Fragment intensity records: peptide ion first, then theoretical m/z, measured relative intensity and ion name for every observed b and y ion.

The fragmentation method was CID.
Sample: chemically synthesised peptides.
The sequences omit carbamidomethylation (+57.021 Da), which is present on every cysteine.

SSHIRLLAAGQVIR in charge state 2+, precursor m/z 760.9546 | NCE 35
<pre>
288.203|8.47 y2;
312.130|37.28 b3;
387.271|8.47 y3;
404.245|5.08 b7^2;
414.259|3.39 y8^2;
425.214|20.34 b4;
439.764|10.17 b8^2;
470.801|5.08 y9^2;
475.283|18.64 b9^2;
503.793|11.87 b10^2;
515.330|15.26 y4;
548.851|10.17 y10^2;
567.823|98.29 b11^2;
572.352|33.89 y5;
581.315|33.89 b5;
605.393|28.81 y11^2;
617.357|47.46 b12^2;
643.389|52.54 y6;
673.923|44.07 y12^2;
694.399|20.34 b6;
714.426|86.43 y7;
717.439|40.67 y13^2;
807.484|30.52 b7;
827.510|69.48 y8;
878.521|30.52 b8;
940.594|100.00 y9;
949.558|33.89 b9;
1006.579|15.26 b10;
1096.695|3.39 y10;
1134.638|22.03 b11;
1233.706|28.81 b12;
1346.790|69.48 b13
</pre>

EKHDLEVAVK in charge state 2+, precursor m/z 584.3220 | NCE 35
<pre>
246.181|3.00 y2;
258.145|7.00 b2;
317.218|5.00 y3;
395.204|2.00 b3;
416.287|14.00 y4;
455.753|100.00 y8^2;
461.735|1.00 b8^2;
510.231|6.00 b4;
511.269|9.00 b9^2;
519.801|23.00 y9^2;
545.329|8.00 y5;
623.315|3.00 b5;
658.413|15.00 y6;
752.357|6.00 b6;
773.440|30.00 y7;
851.426|4.00 b7;
910.499|91.99 y8;
922.463|4.00 b8;
1021.531|11.00 b9
</pre>

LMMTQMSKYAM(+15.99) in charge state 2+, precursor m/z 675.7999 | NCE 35
<pre>
237.090|10.87 y2;
245.132|13.05 b2;
373.664|2.17 y6^2;
376.172|10.87 b3;
400.154|17.40 y3;
437.694|8.70 y7^2;
476.227|3.26 b8^2;
477.220|10.87 b4;
488.217|4.35 y8^2;
528.249|25.00 y4;
553.738|35.86 y9^2;
557.758|9.78 b9^2;
593.277|17.40 b10^2;
605.279|27.17 b5;
615.281|59.77 y5;
619.258|9.78 y10^2;
736.319|19.57 b6;
746.321|38.04 y6;
823.351|11.96 b7;
874.380|20.65 y7;
951.446|26.10 b8;
975.427|30.44 y8;
1106.468|21.74 y9;
1114.509|18.48 b9;
1185.547|100.00 b10
</pre>

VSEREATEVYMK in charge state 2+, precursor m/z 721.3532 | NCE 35
<pre>
278.153|21.00 y2;
441.217|40.99 y3;
451.714|6.00 b8^2;
472.251|6.00 b4;
501.249|11.00 b9^2;
540.285|36.01 y4;
563.782|29.00 y9^2;
582.780|3.00 b10^2;
601.294|7.00 b5;
628.303|4.00 y10^2;
648.300|1.00 b11^2;
669.328|7.00 y5;
672.331|17.00 b6;
770.375|5.00 y6;
773.379|6.00 b7;
841.412|8.00 y7;
902.421|81.98 b8;
970.455|9.00 y8;
1001.490|100.00 b9;
1164.553|96.00 b10;
1295.594|62.99 b11
</pre>

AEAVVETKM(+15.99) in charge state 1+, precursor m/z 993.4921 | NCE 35
<pre>
294.148|12.00 y2;
371.193|30.00 b4;
395.196|71.00 y3;
470.261|35.01 b5;
524.238|39.99 y4;
599.304|64.99 b6;
623.307|50.00 y5;
700.351|100.00 b7;
722.375|16.00 y6;
793.412|66.02 y7;
828.446|72.02 b8;
922.455|2.00 y8
</pre>

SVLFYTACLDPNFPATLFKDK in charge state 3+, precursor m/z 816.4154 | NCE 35
<pre>
300.192|6.00 b3;
390.235|2.00 y3;
411.740|1.00 y7^2;
447.260|7.00 b4;
460.266|6.00 y8^2;
533.800|1.00 y9^2;
537.303|3.00 y4;
590.822|1.00 y10^2;
610.324|5.00 b5;
639.348|25.00 y11^2;
650.387|3.00 y5;
696.862|10.00 y12^2;
711.371|8.00 b6;
751.435|6.00 y6;
753.404|11.00 y13^2;
782.408|7.00 b7;
822.472|1.00 y7;
833.419|28.00 y14^2;
868.937|36.01 y15^2;
919.525|52.98 y8;
942.439|4.00 b8;
1000.993|100.00 y17^2;
1055.523|5.00 b9;
1066.593|5.00 y9;
1074.527|75.00 y18^2;
1093.553|2.00 b19^2;
1131.069|81.01 y19^2;
1151.067|4.00 b20^2;
1170.550|5.00 b10;
1180.636|1.00 y10;
1277.689|5.00 y11
</pre>

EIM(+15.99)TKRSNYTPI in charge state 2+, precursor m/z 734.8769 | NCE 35
<pre>
229.155|41.67 y2;
330.202|12.50 y3;
390.169|8.33 b3;
491.217|12.50 b4;
570.279|12.50 b9^2;
607.309|12.50 y5;
613.814|20.84 y10^2;
620.803|45.83 b10^2;
669.330|58.35 b11^2;
670.356|50.00 y11^2;
694.341|100.00 y6;
775.413|4.17 b6;
850.442|25.00 y7;
976.488|8.33 b8;
978.537|12.50 y8;
1079.584|12.50 y9;
1139.551|25.00 b9;
1240.599|70.85 b10
</pre>

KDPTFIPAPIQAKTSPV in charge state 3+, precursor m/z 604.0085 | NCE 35
<pre>
215.139|12.00 y2;
302.171|3.00 y3;
351.695|2.00 b6^2;
365.708|5.00 y7^2;
400.221|22.00 b7^2;
403.219|2.00 y4;
435.740|9.00 b8^2;
442.230|2.00 b4;
470.777|73.00 y9^2;
484.266|21.00 b9^2;
506.295|2.00 y10^2;
531.314|13.00 y5;
540.808|32.01 b10^2;
554.822|50.00 y11^2;
589.298|17.00 b5;
611.364|12.00 y12^2;
640.356|11.00 b12^2;
684.898|4.00 y13^2;
702.382|40.99 b6;
704.403|7.00 b13^2;
730.409|28.00 y7;
735.422|2.00 y14^2;
754.927|8.00 b14^2;
783.948|6.00 y15^2;
798.443|100.00 b15^2;
799.435|20.00 b7;
841.462|2.00 y16^2;
843.493|5.00 y8;
846.970|8.00 b16^2;
870.472|33.01 b8;
940.546|15.00 y9;
1011.583|2.00 y10;
1080.609|4.00 b10;
1108.636|3.00 y11
</pre>